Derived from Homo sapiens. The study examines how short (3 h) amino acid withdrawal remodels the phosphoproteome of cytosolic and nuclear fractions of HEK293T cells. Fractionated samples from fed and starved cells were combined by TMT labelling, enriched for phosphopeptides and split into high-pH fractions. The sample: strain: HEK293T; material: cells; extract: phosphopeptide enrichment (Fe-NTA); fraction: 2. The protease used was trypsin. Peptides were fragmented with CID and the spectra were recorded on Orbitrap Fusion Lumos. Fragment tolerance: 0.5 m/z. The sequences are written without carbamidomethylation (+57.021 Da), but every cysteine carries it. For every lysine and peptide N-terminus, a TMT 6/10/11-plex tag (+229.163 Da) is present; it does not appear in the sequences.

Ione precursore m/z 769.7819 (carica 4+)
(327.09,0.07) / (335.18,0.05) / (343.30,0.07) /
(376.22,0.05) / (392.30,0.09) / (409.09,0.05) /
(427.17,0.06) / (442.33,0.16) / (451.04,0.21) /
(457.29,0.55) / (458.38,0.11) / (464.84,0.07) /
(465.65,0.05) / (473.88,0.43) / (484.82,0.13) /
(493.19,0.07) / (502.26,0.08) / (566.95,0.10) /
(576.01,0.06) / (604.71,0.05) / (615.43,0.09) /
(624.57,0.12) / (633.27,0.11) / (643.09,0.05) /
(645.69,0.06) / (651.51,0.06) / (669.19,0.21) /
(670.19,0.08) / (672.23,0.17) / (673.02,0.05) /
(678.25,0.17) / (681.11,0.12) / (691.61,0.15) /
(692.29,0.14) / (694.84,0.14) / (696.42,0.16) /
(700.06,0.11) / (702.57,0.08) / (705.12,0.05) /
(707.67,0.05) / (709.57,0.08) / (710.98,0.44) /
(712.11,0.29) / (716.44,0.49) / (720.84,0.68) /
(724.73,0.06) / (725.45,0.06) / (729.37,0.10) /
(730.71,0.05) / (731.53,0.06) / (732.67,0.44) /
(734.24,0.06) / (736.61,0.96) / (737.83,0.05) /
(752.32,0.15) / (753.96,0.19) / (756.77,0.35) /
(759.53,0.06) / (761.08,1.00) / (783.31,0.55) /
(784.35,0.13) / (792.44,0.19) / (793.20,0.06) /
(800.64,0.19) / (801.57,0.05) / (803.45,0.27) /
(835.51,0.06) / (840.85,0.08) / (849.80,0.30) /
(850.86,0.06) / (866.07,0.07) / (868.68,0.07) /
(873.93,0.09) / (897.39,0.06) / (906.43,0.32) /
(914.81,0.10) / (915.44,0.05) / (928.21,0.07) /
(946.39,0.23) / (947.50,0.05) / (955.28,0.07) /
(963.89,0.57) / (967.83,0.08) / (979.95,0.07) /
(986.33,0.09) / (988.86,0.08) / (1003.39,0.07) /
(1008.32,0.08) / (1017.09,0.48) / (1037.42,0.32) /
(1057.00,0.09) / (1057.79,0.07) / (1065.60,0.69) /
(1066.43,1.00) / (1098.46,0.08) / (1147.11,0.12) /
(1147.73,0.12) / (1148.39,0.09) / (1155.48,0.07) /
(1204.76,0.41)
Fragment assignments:
409.09  y3 +HPR
709.57  y11 2+
849.80  y13 2+ +NS(+79.97)
906.43  y14 2+ +L
963.89  y15 2+ +D
1037.42  y16 2+ +M(+15.99)
1065.60  y17 2+ +G
710.98  y17 3+
1147.73  y18 2+ +Y
1204.76  y19 2+ +N
803.45  y19 3+
343.30  b1 +I
457.29  b2 +N
669.19  b4 +PD
783.31  b5 +N
946.39  b6 +Y
1003.39  b7 +G
800.64  y13-H3PO4 2+
914.81  y15-H3PO4 2+
1098.46  y18-H3PO4 2+
1155.48  y19-H3PO4 2+
986.33  b7-NH3
979.95  b15-H3PO4 2+
458.38  b2 M+1
670.19  b4 M+1
784.35  b5 M+1
947.50  b6 M+1
Match: INPDNYGM(+15.99)DLNS(+79.97)DDS(+79.97)T(+79.97)DDEAHPR - unlikely